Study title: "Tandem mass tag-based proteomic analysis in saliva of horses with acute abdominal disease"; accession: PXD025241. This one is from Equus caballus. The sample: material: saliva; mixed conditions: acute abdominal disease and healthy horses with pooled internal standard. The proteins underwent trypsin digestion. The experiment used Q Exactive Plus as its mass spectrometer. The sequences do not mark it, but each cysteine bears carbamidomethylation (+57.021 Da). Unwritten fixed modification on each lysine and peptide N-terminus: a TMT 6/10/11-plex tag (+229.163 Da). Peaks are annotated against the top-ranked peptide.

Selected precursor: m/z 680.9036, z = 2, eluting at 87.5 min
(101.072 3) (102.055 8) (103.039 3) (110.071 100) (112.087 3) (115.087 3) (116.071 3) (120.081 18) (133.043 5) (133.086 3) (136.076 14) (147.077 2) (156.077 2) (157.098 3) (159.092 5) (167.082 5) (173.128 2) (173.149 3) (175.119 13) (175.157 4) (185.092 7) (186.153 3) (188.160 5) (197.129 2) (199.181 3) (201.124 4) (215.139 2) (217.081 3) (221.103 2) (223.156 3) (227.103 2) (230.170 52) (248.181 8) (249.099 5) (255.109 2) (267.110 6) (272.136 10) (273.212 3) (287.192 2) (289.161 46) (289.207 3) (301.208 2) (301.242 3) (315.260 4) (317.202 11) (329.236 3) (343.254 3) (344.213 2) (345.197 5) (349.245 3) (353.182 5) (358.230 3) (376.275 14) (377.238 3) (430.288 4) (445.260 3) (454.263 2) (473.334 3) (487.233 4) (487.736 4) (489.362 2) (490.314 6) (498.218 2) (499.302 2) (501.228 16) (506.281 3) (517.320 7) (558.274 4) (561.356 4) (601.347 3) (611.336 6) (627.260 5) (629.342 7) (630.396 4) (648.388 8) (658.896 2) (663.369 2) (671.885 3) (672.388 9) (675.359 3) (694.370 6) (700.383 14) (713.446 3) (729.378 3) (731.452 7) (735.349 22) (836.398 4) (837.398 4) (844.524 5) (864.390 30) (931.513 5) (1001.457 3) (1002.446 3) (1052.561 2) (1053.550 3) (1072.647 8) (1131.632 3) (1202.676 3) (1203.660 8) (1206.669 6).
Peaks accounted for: y1 at 175.119, y2 at 289.161, y8 at 931.513, b1 at 317.202, b2 at 430.288, b3 at 517.320, b4 at 630.396, b5 at 731.452, b6 at 844.524, b8 at 1072.647, y2-NH3 at 272.136, b3-H2O at 499.302, b5-H2O at 713.446, a1 at 289.207, p-H2O^2+ at 671.885, p-NH3^2+ at 672.388, imm R-NH3 at 112.087, tag ion at 230.170
Proposed peptide: SISLTLLDNR
Reliability: 0.99
Modifications: only the fixed ones
Bonds covered: 8 of 9
Termini: one end was not made by the enzyme
Order taken from the database: L7-D8